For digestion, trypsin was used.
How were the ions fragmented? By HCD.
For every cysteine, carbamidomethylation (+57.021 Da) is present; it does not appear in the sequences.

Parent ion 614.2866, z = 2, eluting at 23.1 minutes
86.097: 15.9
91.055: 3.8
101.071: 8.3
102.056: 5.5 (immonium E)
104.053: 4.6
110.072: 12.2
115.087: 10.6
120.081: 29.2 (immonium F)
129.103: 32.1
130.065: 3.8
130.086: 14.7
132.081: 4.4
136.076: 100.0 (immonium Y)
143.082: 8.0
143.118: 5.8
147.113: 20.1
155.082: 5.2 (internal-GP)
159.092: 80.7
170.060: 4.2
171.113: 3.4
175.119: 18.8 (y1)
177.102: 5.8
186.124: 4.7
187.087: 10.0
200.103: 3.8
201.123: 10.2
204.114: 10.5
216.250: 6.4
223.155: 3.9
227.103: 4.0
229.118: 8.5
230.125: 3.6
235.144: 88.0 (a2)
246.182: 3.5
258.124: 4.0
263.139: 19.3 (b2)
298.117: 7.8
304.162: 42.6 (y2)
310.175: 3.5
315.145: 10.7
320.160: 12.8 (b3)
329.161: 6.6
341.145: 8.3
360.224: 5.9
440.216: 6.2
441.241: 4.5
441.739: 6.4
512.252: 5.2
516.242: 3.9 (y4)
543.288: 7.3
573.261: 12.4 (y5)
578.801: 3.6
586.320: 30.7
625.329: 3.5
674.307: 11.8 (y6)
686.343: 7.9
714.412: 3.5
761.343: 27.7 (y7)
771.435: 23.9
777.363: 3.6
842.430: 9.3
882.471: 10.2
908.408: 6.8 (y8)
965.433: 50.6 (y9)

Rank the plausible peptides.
{"YVGFSTGPDER": "confident"}

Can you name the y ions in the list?
y1, y2, y4, y5, y6, y7, y8 and y9.